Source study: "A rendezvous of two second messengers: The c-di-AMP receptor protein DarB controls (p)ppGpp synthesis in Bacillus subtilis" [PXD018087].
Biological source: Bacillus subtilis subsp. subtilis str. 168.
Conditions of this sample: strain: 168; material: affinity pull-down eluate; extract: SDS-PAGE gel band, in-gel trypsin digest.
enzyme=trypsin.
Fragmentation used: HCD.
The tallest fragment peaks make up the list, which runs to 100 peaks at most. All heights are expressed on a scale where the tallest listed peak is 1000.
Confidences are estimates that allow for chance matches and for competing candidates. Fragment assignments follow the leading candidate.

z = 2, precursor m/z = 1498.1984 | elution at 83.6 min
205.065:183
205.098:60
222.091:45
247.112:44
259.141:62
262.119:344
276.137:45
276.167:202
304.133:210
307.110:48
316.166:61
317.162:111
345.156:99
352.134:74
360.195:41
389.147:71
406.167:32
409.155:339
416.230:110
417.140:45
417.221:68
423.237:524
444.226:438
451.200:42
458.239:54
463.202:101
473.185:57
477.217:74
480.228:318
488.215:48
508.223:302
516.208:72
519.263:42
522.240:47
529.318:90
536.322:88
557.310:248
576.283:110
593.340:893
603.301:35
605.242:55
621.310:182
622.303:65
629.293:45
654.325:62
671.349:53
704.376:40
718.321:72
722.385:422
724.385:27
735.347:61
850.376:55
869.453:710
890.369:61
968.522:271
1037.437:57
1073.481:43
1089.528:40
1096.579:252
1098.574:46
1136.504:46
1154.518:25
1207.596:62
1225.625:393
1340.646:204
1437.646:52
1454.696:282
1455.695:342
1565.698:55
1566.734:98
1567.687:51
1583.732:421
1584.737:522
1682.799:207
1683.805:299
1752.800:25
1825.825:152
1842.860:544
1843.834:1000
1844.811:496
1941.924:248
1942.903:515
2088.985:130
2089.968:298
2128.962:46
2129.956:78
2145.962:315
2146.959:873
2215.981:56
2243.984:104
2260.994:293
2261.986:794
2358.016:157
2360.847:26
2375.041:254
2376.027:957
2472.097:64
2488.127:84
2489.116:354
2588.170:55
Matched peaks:
276.167,y2 +TR
423.237,y3 +F
536.322,y4 +I
593.340,y5 +G
722.385,y6 +E
869.453,y7 +F
968.522,y8 +V
1096.579,y9 +Q
1225.625,y10 +E
1340.646,y11 +D
1454.696,y12 +N
1583.732,y13 +E
1682.799,y14 +V
1842.860,y15 +C(cam)
1941.924,y16 +V
2088.985,y17 +F
2145.962,y18 +G
1073.481,y18++
2260.994,y19 +N(deam)
2375.041,y20 +N
2488.127,y21 +I
205.098,b2 +GF
262.119,b3 +G
409.155,b4 +M(ox)
508.223,b5 +V
621.310,b6 +I
735.347,b7 +N
850.376,b8 +N(deam)
259.141,y2-NH3
704.376,y6-H2O
1207.596,y10-H2O
1437.646,y12-NH3
1565.698,y13-H2O
1566.734,y13-NH3
1825.825,y15-NH3
2128.962,y18-NH3
2243.984,y19-NH3
2358.016,y20-NH3
345.156,b4-CH4SO
444.226,b5-CH4SO
557.310,b6-CH4SO
603.301,b6-H2O
671.349,b7-CH4SO
718.321,b7-NH3
890.369,b9-NH3
1037.437,b10-NH3
1136.504,b11-NH3
480.228,a5
205.065,int(GM(ox))
247.112,int(M(ox)V)
304.133,int(GM(ox)V)
352.134,int(FGM(ox))
360.195,int(M(ox)VI)
389.147,int(C(cam)VE)
451.200,int(FGM(ox)V)
488.215,int(VC(cam)VE)
1455.695,y12 isotope
1584.737,y13 isotope
1683.805,y14 isotope
2129.956,y18-NH3 isotope
Best hit: GFGM(ox)VINN(deam)GFVC(cam)VENDEQVFEGIFTR
Reliability: 85%
Molecular formula: C132H195N33O43S2 | Theoretical neutral mass: 2994.3528 Da | Precursor error: +9.8 ppm | Share of listed intensity explained: 63% | Bond coverage: 23 of 25 | Protein match: Cyclic di-AMP receptor B (darB, O31698) | Taxon: Bacillus subtilis | Observed mass: 2994.382 Da